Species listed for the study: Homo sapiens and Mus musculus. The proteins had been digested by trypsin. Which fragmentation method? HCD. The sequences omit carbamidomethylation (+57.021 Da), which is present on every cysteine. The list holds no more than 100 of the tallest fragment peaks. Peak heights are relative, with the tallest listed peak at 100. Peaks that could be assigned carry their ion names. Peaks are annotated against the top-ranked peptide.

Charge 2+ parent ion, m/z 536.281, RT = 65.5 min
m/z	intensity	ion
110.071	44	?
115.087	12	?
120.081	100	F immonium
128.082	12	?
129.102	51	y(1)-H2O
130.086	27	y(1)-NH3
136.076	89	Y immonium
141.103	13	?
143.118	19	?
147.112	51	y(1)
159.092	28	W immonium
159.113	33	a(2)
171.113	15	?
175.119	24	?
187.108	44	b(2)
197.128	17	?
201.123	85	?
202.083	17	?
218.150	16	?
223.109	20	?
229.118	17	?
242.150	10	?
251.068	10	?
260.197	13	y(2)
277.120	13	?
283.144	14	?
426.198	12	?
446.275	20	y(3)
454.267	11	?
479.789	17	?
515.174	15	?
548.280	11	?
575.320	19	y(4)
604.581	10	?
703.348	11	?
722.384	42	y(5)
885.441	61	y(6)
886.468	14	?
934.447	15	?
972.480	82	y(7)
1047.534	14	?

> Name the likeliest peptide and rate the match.
1) VSYFEWLK, probability 0.99